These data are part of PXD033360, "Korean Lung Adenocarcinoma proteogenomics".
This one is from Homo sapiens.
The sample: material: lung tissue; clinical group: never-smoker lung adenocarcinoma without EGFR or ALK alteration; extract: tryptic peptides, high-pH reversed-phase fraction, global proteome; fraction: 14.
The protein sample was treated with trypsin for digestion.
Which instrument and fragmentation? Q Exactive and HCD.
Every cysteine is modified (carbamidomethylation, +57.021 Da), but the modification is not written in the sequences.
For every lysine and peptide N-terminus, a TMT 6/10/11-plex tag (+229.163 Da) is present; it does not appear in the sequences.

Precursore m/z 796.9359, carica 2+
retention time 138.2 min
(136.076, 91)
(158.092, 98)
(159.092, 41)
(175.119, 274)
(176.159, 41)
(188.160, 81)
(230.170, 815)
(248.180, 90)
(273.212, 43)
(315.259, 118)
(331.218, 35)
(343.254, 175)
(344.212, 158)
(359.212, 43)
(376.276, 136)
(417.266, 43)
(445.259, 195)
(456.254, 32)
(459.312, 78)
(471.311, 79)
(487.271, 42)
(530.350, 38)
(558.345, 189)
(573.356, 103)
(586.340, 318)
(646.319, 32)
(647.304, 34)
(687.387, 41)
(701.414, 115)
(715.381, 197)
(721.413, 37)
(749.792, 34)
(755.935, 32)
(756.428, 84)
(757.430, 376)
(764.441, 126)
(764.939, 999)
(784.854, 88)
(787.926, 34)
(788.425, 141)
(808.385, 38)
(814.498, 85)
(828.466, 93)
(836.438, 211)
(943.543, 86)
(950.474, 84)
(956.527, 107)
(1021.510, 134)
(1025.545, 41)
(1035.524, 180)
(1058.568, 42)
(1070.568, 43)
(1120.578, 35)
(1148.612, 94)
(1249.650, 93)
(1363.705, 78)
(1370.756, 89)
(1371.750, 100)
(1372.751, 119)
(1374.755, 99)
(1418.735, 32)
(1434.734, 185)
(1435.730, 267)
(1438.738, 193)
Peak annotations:
ion	m/z
y1 +R	175.12
y7	757.43
y9 +YD	1035.52
y10 +I	1148.61
y11 +T	1249.65
b1 +N	344.21
b2 +T	445.26
b3 +I	558.35
b4 +Y	721.41
b5 +D	836.44
b6 +N	950.47
b7 +A	1021.51
b8 +V	1120.58
b11 +QGL	1418.74
y1-NH3	158.09
y4-NH3	456.25
a2	417.27
a3	530.35
parent-H2O 2+	787.93
parent-NH3 2+	788.43
imm. Y	136.08
whole tag	230.17
Suggested sequence: NTIYDNAVQGLR
How sure: 0.99
Molecular formula: C66[13C]4H114N19[15N]O22; Monoisotopic mass: 1591.8521 Da; Precursor mass error: +3.2 ppm; Bond coverage: 9 of 11; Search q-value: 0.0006; Protein match: Leucine-rich repeat-containing protein 59 (LRRC59, Q96AG4); Observed mass: 1591.857 Da; Termini: one end was not made by the enzyme; Residues whose order the peaks leave open: Q9-L11